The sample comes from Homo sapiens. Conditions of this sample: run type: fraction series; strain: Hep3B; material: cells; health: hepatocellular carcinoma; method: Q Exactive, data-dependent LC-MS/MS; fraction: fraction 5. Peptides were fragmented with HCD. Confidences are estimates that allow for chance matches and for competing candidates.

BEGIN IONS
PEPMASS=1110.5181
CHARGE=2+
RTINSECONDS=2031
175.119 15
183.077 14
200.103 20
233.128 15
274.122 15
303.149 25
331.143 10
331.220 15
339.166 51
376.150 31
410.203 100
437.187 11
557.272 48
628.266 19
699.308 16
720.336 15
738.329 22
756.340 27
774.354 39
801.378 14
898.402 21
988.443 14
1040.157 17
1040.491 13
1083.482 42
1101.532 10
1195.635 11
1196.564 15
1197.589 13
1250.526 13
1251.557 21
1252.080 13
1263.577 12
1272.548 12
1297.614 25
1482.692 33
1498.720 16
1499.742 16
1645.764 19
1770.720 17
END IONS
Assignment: Q[Deamidated]QVAFYGQTLGQAQAHSQEQ
Probability correct: 85%
Mods: deamidation on Q1; Elemental formula: C95H142N28O34; Monoisotopic mass: 2219.0243 Da; Error: -1.2 ppm; Matched intensity: 48%; Bond coverage: 8 of 19; Source protein: Far upstream element-binding protein 3 (FUBP3, Q96I24); Protein positions: 553-572; Species: Homo sapiens; Observed mass: 2219.022 Da; Residues whose order the peaks leave open: Q1-F5, G7-Q8, G11-Q12, A13-Q14, H16-Q20
Assignments: {"internal QA": 200.103, "b3-H2O": 339.166, "b4-H2O": 410.203, "b5-H2O": 557.272, "y5": 628.266, "y6": 699.308, "b6-H2O": 720.336, "y8": 898.402, "y10": 1083.482, "y11": 1196.564, "y12": 1297.614, "y14": 1482.692, "y15": 1645.764}